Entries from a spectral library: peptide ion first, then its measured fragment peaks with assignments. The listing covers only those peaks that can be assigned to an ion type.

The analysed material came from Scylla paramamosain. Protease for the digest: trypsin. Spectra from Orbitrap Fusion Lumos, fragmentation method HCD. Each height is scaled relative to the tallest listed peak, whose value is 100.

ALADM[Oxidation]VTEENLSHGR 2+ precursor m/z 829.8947
102.055 (24) imm E
110.071 (75) imm H
112.087 (29) imm R-NH3
157.134 (55) a2
158.092 (24) y1-NH3
175.119 (100) y1
185.128 (37) b2
232.140 (21) y2
369.199 (25) y3
456.231 (17) y4
683.356 (20) y6
941.447 (17) y8
1042.491 (31) y9
Confidence: 0.99

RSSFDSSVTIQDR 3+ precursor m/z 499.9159
101.071 (10) imm Q
112.087 (12) imm R-NH3
120.081 (25) imm F
158.093 (20) y1-NH3
175.119 (93) y1
183.113 (11) int(VT-H2O)
201.123 (100) int(VT)
290.146 (10) y2
331.173 (16) b3
401.178 (14) y3-NH3
418.205 (39) y3
450.246 (16) a4
478.241 (23) b4
531.289 (31) y4
576.242 (13) b5-NH3
593.268 (62) b5
632.336 (77) y5
662.289 (20) b6-H2O
680.300 (15) b6
739.337 (35) a7
749.321 (32) b7-H2O
767.332 (22) b7
Confidence: 0.99

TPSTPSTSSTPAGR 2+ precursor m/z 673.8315
112.087 (14) imm R-NH3
157.097 (16) int(PS-CO)
158.092 (13) y1-NH3
167.082 (24) int(PS-H2O)
171.113 (36) a2
175.119 (52) y1
181.097 (10) b2-H2O
185.092 (20) int(PS)
199.108 (42) b2
268.129 (55) b3-H2O
286.139 (12) b3
369.177 (12) b4-H2O
383.204 (23) y4-NH3
400.231 (31) y4
588.310 (10) y6
776.390 (17) y8
863.422 (28) y9
942.466 (12) y10-H2O
960.474 (100) y10
1148.555 (24) y12
Confidence: 0.99